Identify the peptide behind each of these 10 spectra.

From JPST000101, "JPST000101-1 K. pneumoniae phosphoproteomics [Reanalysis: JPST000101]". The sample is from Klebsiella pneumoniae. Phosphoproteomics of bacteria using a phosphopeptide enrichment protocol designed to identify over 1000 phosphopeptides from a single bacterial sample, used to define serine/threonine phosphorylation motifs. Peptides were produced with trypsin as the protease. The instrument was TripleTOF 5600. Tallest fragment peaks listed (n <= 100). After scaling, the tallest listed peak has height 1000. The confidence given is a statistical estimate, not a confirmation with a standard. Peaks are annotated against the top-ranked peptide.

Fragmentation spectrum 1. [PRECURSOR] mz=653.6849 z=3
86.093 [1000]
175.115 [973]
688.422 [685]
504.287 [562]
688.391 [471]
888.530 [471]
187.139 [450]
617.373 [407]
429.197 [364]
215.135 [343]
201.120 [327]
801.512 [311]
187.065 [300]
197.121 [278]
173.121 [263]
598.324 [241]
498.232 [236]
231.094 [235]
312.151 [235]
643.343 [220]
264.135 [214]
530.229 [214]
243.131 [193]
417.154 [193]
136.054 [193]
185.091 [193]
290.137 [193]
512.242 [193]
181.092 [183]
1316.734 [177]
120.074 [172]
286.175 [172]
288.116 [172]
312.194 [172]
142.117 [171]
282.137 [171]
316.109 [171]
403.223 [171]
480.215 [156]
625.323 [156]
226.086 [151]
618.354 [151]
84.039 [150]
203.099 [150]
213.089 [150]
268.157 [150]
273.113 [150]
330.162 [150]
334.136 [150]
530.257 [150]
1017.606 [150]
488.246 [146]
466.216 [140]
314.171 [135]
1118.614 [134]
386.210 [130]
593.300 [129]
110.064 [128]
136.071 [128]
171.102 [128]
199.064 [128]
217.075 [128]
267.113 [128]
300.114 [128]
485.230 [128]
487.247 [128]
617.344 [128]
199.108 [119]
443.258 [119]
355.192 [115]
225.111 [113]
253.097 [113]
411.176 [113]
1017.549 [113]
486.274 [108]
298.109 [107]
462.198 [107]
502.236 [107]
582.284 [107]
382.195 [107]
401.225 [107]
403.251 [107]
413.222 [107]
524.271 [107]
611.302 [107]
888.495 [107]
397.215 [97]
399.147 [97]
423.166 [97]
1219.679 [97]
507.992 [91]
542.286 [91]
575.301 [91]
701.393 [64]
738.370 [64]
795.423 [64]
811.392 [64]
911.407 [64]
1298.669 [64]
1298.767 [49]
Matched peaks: y3 +IDR 403.223 | y4 +T 504.287 | y5 +L 617.373 | y6 +A 688.391 | y8 +SL 888.530 | y9 +E 1017.549 | y10 +T 1118.614 | b3 +LTD 330.162 | y3-NH3 386.210 | y4-H2O 486.274 | y4-NH3 487.247 | y12-H2O 1298.669 | b3-H2O 312.151 | b5-H2O 512.242 | b6-H2O 625.323
Potential peptides:
1. LTDAELPTTESLALTIDR | highly likely, 90%

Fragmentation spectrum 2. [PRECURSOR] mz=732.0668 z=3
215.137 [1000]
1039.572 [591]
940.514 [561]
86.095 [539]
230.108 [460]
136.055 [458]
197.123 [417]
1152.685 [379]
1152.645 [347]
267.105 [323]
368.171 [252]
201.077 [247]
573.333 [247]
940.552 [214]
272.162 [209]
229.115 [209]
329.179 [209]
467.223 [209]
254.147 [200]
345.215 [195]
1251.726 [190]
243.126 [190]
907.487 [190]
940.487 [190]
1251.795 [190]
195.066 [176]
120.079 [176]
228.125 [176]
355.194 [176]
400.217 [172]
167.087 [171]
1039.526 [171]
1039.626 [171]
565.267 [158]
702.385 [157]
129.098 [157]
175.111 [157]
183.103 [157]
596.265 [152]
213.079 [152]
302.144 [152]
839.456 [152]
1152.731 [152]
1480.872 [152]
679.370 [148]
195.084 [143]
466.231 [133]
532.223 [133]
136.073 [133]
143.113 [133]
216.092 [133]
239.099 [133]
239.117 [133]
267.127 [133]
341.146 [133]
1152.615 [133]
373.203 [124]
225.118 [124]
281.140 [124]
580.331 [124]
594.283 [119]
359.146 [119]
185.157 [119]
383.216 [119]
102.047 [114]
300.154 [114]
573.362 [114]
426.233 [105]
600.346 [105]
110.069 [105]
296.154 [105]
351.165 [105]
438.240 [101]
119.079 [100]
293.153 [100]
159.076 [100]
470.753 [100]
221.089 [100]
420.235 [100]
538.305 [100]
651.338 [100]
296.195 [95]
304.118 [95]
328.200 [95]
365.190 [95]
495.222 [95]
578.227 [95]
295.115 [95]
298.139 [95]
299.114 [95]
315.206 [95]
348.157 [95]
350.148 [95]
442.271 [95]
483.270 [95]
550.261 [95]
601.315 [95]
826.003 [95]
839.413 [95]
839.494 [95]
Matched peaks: y5 573.333 | y6 +E 702.385 | y7 +H 839.456 | y8 +T 940.487 | y8++ 470.753 | y9 +V 1039.572 | y10 +I 1152.645 | y11 +V 1251.726 | y3-NH3 328.200 | a2 215.137 | internal TGI 272.162 | internal ITQV 442.271 | internal HEVE 495.222 | immonium L/I 86.095 | immonium H 110.069
Potential peptides:
1. ELAETGITQVIVTHEVEVAR | highly likely, 90%

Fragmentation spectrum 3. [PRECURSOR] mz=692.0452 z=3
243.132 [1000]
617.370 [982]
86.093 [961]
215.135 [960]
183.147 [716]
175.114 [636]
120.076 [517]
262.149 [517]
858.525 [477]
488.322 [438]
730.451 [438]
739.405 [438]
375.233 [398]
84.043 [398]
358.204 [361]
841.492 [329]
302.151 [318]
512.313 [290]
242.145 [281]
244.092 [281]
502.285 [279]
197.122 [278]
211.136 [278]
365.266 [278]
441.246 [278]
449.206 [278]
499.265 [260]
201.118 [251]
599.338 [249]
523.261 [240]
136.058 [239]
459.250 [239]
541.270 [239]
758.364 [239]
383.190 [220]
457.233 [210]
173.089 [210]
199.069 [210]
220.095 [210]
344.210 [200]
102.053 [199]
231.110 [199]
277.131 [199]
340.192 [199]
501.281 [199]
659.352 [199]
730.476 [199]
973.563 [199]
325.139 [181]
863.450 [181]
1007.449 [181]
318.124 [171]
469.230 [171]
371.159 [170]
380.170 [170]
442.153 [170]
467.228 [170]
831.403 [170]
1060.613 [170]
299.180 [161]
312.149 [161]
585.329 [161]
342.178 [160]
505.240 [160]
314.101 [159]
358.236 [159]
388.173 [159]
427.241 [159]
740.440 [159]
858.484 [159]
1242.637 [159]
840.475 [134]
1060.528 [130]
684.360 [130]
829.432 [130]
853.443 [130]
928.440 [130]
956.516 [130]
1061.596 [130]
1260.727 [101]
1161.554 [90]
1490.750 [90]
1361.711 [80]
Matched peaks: y2 +SR 262.149 | y3 +L 375.233 | y4 +L 488.322 | y5 +E 617.370 | y6 +L 730.451 | y7 +Q 858.525 | y12 1361.711 | b2 +EL 243.132 | y3-NH3 358.204 | y7-NH3 841.492 | y8-NH3 956.516 | y11-H2O 1242.637 | y13-H2O 1490.750 | a2 215.135 | internal FTAE 449.206
Potential peptides:
1. ELLPIFTAESDQLELLSR | highly likely, 90%

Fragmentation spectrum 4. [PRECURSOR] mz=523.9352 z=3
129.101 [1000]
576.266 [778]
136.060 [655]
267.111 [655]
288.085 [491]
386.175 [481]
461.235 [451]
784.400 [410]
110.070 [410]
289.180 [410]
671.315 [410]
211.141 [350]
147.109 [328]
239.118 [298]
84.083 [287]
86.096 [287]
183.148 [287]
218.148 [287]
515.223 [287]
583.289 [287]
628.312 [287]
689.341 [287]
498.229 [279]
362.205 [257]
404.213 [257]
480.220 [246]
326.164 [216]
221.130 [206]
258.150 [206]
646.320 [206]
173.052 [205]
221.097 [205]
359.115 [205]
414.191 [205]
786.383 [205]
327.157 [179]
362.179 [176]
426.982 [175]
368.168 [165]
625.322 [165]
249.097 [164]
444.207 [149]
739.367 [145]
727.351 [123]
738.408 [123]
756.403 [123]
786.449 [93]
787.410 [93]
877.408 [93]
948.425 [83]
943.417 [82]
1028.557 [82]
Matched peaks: y2 +AK 218.148 | y4 +DA 404.213 | y5 +G 461.235 | y6 +D 576.266 | y7 +I 689.341 | y11++ 583.289 | b6 671.315 | b7 +L 784.400 | y5-NH3 444.207 | b6-H2O++ 327.157 | a2 129.101 | a7 756.403 | internal TFHE 515.223 | immonium L/I 86.096 | immonium H 110.070
Potential peptides:
1. GVTFHELPIDGDAAK | almost certain, 99%

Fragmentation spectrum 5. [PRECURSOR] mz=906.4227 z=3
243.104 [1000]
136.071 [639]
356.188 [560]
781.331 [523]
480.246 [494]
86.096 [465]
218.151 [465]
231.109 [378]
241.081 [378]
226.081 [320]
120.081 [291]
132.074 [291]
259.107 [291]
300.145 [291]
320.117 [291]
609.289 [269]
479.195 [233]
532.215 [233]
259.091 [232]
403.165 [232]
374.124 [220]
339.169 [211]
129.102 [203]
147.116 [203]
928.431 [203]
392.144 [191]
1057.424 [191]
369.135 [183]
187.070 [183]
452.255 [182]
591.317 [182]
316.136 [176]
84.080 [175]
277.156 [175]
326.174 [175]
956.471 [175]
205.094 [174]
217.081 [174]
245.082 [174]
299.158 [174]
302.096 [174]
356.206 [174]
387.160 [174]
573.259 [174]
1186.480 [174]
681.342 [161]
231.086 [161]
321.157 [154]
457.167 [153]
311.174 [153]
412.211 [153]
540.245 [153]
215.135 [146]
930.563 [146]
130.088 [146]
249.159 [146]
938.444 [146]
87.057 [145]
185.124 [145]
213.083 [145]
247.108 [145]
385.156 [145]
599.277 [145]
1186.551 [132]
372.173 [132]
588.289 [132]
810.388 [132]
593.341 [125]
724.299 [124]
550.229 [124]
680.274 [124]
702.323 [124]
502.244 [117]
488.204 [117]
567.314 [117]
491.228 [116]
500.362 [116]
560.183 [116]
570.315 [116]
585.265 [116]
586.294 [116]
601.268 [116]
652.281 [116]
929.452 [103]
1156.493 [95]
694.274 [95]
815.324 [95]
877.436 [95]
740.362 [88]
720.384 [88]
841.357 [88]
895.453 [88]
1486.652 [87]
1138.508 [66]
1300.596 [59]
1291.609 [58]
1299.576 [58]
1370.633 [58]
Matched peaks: y1 +K 147.116 | y2 +A 218.151 | y4 +FD 480.246 | y5 +E 609.289 | y7 +GD 781.331 | y10 +EEF 1186.480 | y11 +L 1299.576 | y12 +A 1370.633 | b2 +NQ 243.104 | b3 +I 356.188 | b5 +LT 570.315 | b8 +EEQ 956.471 | y1-H2O 129.102 | y1-NH3 130.088 | b2-NH3 226.081 | b3-NH3 339.169 | b4-NH3 452.255 | b7-H2O 810.388 | b8-H2O 938.444 | a1 87.057 | internal DEF 392.144 | immonium K-NH3 84.080 | immonium L/I 86.096 | immonium F 120.081
Potential peptides:
1. NQILTEEQYLDALEEFGDEFDAK | almost certain, 99%

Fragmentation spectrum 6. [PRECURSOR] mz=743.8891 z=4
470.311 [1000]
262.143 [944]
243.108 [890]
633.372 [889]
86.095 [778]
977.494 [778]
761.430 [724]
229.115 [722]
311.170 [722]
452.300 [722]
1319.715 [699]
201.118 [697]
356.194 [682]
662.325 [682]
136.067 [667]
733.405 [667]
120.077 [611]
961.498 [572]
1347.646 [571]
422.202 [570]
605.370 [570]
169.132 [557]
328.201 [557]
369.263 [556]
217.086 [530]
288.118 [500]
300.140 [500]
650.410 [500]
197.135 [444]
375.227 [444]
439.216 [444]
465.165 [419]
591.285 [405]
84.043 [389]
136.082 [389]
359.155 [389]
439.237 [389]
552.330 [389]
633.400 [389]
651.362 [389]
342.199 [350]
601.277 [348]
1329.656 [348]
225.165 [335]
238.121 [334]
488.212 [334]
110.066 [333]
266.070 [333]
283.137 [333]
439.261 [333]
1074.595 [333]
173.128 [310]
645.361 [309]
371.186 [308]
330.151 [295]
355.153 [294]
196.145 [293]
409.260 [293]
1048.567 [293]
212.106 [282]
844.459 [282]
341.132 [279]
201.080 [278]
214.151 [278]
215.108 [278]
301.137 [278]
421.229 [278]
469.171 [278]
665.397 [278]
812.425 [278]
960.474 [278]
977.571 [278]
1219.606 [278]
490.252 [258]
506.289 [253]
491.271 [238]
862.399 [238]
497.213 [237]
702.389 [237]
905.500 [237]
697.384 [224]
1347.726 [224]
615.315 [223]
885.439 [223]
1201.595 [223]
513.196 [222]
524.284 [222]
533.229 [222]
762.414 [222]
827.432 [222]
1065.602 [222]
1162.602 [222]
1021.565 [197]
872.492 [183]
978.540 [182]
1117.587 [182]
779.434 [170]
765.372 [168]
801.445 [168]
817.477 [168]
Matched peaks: y2 +DK 262.143 | y3 +I 375.227 | y4 +D 490.252 | y6 +AT 662.325 | y8 +EA 862.399 | y9 +V 961.498 | b3 +RLV 369.263 | b4 +T 470.311 | b5 +Y 633.372 | b6 +Q 761.430 | b8 +TD 977.494 | b10 +AN 1162.602 | b11 +G 1219.606 | b12 +Q 1347.646 | b4-H2O 452.300 | b7-H2O 844.459 | b8-NH3 960.474 | b11-H2O 1201.595 | b12-H2O 1329.656 | internal ANG 243.108 | internal TDA 288.118 | internal PVN 311.170 | internal NQI 356.194 | internal AATD 359.155 | internal PVNQIL 665.397 | immonium E-H2O 84.043 | immonium L/I 86.095
Potential peptides:
1. RLVTYQTDANGQPVNQILVEAATDIDK | almost certain, 99%

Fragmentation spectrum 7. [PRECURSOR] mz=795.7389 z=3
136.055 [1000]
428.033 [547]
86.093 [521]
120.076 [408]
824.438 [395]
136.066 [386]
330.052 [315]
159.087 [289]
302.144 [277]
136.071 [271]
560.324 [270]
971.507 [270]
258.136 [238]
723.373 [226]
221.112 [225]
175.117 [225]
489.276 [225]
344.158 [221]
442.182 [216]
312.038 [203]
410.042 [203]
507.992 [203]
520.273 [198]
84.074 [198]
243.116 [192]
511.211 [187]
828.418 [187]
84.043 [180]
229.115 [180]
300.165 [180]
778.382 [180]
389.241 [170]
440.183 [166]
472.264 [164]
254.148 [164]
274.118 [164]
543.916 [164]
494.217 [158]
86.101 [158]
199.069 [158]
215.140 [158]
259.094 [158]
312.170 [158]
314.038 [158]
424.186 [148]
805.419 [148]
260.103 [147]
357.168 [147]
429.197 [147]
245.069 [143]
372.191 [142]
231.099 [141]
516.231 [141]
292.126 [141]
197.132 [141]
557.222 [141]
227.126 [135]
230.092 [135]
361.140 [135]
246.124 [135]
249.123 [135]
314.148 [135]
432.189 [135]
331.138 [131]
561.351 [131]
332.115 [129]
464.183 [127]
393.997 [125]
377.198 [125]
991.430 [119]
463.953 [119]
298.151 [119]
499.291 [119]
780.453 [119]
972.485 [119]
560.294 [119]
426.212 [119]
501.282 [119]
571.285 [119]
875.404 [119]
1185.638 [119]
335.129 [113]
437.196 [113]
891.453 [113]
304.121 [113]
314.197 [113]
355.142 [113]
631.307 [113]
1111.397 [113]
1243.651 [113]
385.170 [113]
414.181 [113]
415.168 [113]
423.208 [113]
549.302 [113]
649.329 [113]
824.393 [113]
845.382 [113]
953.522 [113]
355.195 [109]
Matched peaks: y1 +R 175.117 | y5 489.276 | y6 +A 560.324 | y7 +Y 723.373 | y8 +T 824.438 | y9 +F 971.507 | y11 +TL 1185.638 | y3-NH3 302.144 | y5-NH3 472.264 | b4-H2O 442.182
Potential peptides:
1. ADSWVDIEGGIGTLFTYAGLGSR | highly likely, 90%

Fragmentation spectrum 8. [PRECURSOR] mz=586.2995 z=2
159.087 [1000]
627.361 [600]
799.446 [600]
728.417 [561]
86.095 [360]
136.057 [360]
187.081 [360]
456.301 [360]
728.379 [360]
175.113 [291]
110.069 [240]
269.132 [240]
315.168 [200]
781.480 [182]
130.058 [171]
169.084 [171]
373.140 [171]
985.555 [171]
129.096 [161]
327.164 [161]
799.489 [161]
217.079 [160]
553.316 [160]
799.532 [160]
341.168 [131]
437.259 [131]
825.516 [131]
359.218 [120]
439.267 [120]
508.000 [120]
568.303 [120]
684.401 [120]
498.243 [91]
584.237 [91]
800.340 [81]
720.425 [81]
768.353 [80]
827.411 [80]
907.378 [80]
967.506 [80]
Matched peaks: y4 456.301 | y6 +GN 627.361 | y7 +T 728.417 | y8 +A 799.446 | y4-NH3 439.267 | y5-NH3 553.316 | y9-H2O 967.506 | b6-H2O 584.237 | immonium L/I 86.095
Potential peptides:
1. DAWATGNPALR | highly likely, 90%

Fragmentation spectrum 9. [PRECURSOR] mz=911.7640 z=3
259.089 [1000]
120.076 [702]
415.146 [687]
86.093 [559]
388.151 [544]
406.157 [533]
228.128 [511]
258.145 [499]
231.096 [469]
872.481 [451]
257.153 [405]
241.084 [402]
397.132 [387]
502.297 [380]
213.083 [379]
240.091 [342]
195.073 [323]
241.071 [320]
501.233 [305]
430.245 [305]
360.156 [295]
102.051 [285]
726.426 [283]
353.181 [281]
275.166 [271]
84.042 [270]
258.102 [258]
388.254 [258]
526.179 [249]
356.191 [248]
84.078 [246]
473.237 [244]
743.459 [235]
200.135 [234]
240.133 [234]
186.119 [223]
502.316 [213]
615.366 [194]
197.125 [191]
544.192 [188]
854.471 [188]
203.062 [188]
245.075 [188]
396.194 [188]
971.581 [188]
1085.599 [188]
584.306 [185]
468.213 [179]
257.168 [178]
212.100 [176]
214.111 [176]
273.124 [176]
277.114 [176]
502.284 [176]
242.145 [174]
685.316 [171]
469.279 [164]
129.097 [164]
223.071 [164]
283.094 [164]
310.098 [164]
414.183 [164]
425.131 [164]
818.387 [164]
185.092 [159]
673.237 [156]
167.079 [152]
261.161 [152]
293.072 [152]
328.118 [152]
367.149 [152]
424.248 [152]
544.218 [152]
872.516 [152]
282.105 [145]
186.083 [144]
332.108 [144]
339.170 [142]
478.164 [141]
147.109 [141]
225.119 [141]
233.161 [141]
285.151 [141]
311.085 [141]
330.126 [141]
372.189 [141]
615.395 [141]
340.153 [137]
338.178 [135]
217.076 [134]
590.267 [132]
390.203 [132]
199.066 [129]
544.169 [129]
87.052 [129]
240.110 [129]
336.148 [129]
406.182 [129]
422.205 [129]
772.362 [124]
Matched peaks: y2 +QK 275.166 | y3 +I 388.254 | y4 +N 502.297 | y5 +L 615.395 | y7 +EQ 872.481 | y9 +NV 1085.599 | b2 +EE 259.089 | b3 +F 406.157 | y2-NH3 258.145 | y3-NH3++ 186.119 | y6-NH3 726.426 | y7-H2O 854.471 | b2-H2O 241.084 | b3-H2O 388.151 | b4-H2O 501.233 | a2 231.096 | internal SDE 332.108 | internal QLN 356.191 | internal SANV 372.189 | internal EFL 390.203 | internal PDSD 415.146 | internal QLNI 469.279
Potential peptides:
1. EEFLANNPDSDEESANVEQLNIQK | highly likely, 90%

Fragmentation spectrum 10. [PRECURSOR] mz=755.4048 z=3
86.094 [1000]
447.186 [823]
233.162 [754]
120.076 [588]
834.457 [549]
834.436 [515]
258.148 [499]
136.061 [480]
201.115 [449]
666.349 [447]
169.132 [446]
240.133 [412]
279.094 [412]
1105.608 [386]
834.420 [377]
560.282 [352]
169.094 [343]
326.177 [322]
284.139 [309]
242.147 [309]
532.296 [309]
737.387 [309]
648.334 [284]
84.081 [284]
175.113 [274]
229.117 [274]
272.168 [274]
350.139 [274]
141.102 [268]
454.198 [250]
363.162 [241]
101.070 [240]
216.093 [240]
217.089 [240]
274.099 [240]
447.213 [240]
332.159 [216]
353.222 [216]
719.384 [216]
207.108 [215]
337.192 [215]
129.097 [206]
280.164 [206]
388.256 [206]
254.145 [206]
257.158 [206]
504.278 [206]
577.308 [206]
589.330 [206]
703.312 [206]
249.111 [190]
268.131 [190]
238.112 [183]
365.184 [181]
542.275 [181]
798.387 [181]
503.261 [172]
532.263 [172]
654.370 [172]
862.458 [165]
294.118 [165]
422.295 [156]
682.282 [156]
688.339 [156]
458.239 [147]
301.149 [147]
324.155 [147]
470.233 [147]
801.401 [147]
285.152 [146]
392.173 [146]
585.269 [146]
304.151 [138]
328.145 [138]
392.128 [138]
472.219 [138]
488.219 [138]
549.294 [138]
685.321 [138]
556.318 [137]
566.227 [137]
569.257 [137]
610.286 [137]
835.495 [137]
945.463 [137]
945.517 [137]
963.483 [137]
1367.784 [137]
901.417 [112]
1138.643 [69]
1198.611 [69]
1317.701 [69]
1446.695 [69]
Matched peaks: y3 +LQK 388.256 | y5 +YD 666.349 | y6 +A 737.387 | y7 +P 834.436 | y10 +GTL 1105.608 | b5 589.330 | b9 963.483 | y2-NH3 258.148 | y5-H2O 648.334 | y6-H2O 719.384 | b4-H2O 458.239 | b9-H2O 945.463 | b12-H2O 1198.611 | a2 233.162 | internal AYD 350.139 | immonium K-NH3 84.081 | immonium L/I 86.094
Potential peptides:
1. LFSQLTGDTPVGTLPAYDLQK | highly likely, 90%